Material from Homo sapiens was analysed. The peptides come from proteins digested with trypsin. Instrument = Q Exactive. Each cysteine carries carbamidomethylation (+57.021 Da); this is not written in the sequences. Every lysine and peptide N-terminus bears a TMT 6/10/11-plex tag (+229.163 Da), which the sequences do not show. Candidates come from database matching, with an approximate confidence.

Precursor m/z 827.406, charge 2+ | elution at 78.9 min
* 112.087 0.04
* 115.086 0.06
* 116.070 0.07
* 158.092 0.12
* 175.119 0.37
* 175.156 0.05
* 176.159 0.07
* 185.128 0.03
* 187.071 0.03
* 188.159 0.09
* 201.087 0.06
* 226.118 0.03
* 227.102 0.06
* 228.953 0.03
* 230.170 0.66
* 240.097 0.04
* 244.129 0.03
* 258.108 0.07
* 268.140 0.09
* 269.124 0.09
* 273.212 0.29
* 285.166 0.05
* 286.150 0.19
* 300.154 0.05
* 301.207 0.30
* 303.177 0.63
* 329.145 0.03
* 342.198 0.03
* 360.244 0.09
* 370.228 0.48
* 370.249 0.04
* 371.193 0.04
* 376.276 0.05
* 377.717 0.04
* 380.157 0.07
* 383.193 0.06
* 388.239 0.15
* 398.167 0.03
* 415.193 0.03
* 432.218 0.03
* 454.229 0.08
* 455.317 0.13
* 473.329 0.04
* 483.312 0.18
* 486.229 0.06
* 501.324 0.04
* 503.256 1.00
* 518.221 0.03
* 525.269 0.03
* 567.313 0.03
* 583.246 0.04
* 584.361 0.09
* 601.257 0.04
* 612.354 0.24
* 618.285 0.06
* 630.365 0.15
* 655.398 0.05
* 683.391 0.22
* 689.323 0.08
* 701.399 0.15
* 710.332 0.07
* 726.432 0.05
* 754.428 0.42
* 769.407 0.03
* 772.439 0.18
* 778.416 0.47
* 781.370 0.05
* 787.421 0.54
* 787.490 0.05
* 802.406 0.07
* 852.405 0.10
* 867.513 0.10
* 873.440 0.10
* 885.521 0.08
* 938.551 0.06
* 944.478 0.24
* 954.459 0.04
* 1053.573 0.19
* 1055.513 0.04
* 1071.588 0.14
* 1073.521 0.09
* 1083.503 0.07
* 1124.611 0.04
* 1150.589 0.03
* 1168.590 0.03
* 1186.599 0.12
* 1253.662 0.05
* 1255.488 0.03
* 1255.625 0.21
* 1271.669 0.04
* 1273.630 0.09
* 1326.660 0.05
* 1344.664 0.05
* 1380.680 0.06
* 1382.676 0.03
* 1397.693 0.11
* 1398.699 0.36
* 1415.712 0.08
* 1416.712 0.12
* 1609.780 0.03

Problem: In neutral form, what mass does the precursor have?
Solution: Multiplying (m/z − 1.00728) by 2 gives a neutral mass of 1652.797 Da.

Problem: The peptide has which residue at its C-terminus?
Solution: The residue is arginine (R).

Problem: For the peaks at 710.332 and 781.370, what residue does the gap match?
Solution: Difference 71.038, in line with alanine (A) (residue mass 71.037).

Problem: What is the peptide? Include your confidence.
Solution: AS(+79.97)LEAAIADAEQR (99%)

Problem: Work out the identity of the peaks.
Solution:
112.09 imm. R-NH3
158.09 y1-NH3
175.12 y1
185.13 internal AI
187.07 internal AD
201.09 internal EA
230.17 cleaved tag
240.10 internal EQ-H2O
258.11 internal EQ
273.21 a1
285.17 y2-H2O
286.15 y2-NH3
300.15 internal IAD
301.21 b1
303.18 y2
329.15 internal AEQ
370.23 b2-H3PO4
371.19 internal AIAD
415.19 y3-NH3
432.22 y3
483.31 b3-H3PO4
486.23 y4-NH3
503.26 y4
601.26 y5-NH3
612.35 b4-H3PO4
618.29 y5
683.39 b5-H3PO4
689.32 y6
710.33 b4
754.43 b6-H3PO4
778.42 prec-H3PO4^2
781.37 b5
802.41 y7
852.41 b6
867.51 b7-H3PO4
873.44 y8
938.55 b8-H3PO4
944.48 y9
1053.57 b9-H3PO4
1055.51 y10-H2O
1073.52 y10
1124.61 b10-H3PO4
1168.59 y11-H2O
1186.60 y11
1253.66 b11-H3PO4
1255.63 y12-H3PO4

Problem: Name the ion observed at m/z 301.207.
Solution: Peak m/z 301.207 -> b1: the first residue (A), charge 1+.

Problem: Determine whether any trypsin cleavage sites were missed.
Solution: Missed sites: 0.